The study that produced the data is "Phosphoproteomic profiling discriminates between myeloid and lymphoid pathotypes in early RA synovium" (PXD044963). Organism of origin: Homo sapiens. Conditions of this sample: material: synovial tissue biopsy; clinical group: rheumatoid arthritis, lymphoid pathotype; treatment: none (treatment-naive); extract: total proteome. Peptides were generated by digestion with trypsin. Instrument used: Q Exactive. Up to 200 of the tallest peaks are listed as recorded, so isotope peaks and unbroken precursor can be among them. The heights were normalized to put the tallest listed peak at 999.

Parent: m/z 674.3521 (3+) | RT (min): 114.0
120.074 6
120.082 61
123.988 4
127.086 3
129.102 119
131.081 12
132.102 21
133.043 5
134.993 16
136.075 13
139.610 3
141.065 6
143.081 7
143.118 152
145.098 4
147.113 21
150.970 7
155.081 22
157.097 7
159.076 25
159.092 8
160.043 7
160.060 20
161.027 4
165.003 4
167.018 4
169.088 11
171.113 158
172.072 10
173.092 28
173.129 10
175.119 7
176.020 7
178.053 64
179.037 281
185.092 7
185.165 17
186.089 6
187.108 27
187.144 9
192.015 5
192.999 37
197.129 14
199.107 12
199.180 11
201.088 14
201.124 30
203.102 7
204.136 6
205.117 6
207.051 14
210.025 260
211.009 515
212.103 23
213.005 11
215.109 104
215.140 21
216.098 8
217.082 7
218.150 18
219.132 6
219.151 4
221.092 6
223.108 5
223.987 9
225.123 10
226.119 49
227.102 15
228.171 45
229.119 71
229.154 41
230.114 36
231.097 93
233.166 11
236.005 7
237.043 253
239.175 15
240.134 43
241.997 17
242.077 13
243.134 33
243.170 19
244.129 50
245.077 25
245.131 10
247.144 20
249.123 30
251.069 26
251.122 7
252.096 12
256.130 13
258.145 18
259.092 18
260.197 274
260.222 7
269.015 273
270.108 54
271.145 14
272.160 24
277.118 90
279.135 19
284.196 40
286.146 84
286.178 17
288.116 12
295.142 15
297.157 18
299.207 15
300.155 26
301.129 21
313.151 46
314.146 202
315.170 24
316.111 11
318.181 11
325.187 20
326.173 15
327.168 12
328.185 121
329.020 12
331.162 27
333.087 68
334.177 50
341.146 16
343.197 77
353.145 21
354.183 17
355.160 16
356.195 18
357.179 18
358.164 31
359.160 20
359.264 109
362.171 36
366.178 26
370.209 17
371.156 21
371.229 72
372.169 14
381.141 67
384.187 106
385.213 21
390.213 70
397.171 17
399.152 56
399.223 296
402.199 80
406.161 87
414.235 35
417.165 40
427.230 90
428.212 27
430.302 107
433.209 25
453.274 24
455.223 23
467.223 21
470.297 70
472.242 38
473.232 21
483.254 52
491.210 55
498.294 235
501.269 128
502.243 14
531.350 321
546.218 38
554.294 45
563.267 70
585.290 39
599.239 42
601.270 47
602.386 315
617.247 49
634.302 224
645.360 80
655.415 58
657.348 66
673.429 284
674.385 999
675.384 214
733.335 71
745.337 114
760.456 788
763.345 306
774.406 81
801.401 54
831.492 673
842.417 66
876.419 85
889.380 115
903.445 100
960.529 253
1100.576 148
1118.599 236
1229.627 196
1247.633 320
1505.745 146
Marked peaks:
120.082  imm(F)
131.081  GT-CO internal
132.102  y1
141.065  GT-H2O internal
143.081  AA internal
143.118  a2
145.098  AT-CO internal
155.081  AT-H2O internal
159.076  GT internal
171.113  b2
173.092  AT internal
201.088  EA internal
201.124  LD-CO internal
203.102  TE-CO internal
212.103  ASA-H2O internal
219.151  VF-CO internal
226.119  AAT-H2O internal
228.171  VK internal
229.119  LD internal
230.114  ASA internal
231.097  TE internal
243.170  y2-NH3
244.129  AAT internal
245.131  AAT internal M+1
247.144  VF internal
249.123  FE-CO internal
259.092  EE internal
260.197  y2
270.108  EGT-H2O internal
272.160  TAV internal
277.118  FE internal
284.196  b3
288.116  EGT internal
299.207  AVK internal
316.111  EEG internal
328.185  VLD internal
331.162  SAAT internal
343.197  ATAV internal
359.264  y3
362.171  DVF internal
371.229  a4
399.223  b4
406.161  FEE internal
417.165  EEGT internal
430.302  y4
470.297  a5
491.210  DVFE internal
498.294  b5
531.350  y5
602.386  y6
645.360  b6
655.415  y7-H2O
760.456  y8
774.406  b7
831.492  y9
903.445  b8
960.529  y10
1118.599  y12
1229.627  y13-H2O
1505.745  y15-H2O
ID: AVLDVFEEGTEASAATAVKI
Reliability: 99%
Modified residues: none
Chemical formula: C89H145N21O32
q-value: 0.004
From protein: Alpha-1-antichymotrypsin (SERPINA3, P01011)
Protein positions: 361-380
Species: Homo sapiens
Termini: one end was not made by the enzyme